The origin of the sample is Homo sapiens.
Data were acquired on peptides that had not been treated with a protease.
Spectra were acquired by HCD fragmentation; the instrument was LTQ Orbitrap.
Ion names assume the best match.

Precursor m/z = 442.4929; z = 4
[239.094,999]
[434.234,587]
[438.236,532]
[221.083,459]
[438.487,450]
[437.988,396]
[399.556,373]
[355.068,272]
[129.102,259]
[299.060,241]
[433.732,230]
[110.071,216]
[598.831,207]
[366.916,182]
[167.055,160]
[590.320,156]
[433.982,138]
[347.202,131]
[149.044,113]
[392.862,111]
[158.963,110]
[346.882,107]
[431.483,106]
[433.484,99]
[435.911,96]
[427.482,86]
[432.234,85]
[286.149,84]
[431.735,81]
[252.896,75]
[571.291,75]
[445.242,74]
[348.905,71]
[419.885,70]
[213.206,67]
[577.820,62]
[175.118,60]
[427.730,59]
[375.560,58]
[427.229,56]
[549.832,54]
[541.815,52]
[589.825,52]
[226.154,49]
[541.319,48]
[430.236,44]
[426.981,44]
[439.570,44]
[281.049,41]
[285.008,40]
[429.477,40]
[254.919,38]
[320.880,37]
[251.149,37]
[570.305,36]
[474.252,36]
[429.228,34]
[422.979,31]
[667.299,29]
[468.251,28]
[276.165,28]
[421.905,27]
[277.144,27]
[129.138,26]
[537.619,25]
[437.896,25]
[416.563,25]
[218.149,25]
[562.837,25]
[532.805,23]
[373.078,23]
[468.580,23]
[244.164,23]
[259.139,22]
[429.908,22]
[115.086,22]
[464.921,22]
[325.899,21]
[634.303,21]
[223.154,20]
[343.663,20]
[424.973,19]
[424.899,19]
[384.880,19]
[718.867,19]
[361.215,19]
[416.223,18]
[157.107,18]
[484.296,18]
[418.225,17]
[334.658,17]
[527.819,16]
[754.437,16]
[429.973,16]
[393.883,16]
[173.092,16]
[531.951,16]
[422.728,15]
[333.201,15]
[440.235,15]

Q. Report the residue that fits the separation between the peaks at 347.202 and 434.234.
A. Delta = 87.032; match: serine (S) (residue mass 87.032).

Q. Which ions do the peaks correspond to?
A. y4 434.234 | precursor-NH3++++ 438.236 | precursor-NH3++++ M+1 438.487 | precursor-H2O++++ 437.988 | b10+++ 399.556 | immonium H 110.071 | b10++ 598.831 | b10-NH3++ 590.320 | y3 347.202 | y5++ 286.149 | y5 571.291 | b11+++ 445.242 | y1 175.118 | b9++ M+1 541.815 | b10-H2O++ 589.825 | b9++ 541.319 | b12+++ 474.252 | y2 276.165 | y5-H2O++ 277.144 | y14+++ 537.619 | b9-NH3++ 532.805 | y2-NH3 259.139 | y6++ 343.663 | y13-H2O++ 718.867 | b9+++ 361.215 | y4-H2O 416.223 | b2++ 157.107 | b8++ 484.296 | y6-H2O++ 334.658

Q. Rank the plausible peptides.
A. RRTLRVQGNDHSATR (very high, 99%)

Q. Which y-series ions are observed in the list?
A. y1, y2, y3, y4, y5, y6 and y14.

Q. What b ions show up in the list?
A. b2, b8, b9, b10, b11 and b12.

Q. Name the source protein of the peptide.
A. Inter-alpha-trypsin inhibitor heavy chain H4 (ITIH4, Q14624), residues 894 to 908.

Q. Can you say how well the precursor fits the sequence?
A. That is an error of +1.0 ppm, since the calculated m/z is 442.4925.